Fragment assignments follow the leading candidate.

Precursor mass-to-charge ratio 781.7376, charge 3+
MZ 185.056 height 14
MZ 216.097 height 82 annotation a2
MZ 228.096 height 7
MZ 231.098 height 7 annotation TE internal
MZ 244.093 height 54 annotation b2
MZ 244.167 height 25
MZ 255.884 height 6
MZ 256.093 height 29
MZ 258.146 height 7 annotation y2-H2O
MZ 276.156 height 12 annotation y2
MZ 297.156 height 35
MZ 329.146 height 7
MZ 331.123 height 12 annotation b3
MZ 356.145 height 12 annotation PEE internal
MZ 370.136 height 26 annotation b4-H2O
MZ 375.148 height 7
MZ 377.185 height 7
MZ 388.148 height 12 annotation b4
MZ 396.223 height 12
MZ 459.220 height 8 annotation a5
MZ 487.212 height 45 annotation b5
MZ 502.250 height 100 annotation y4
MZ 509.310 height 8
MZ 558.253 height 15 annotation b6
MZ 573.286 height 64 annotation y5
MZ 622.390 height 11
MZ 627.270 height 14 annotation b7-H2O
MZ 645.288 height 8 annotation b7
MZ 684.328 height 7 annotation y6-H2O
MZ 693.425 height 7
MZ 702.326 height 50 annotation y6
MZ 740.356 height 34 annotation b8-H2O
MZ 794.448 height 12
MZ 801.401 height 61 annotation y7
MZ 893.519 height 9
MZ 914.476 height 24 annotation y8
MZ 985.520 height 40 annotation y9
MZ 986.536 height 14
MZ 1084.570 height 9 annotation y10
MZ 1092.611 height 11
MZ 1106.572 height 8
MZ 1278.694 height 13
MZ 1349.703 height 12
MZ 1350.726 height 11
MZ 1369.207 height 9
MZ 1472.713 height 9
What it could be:
1) [Carbamidomethyl]-DASGVASLLGTTEVAIVEAPEEK | medium

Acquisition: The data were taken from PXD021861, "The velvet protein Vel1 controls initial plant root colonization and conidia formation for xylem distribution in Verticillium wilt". Origin (species): Verticillium dahliae JR2. Mycelium grown 72 h in potato dextrose medium; lysate GFP-Trap pull-down, glycine elution, chloroform-methanol precipitation, RapiGest, trypsin digestion, StageTip cleanup; nanoLC on PepMap C18 50 cm column, Q Exactive HF, HCD, label-free quantification. The proteins underwent trypsin digestion. The instrument used was Q Exactive HF. Fragment m/z values are singly charged equivalents where a charge could be assigned, and as recorded otherwise.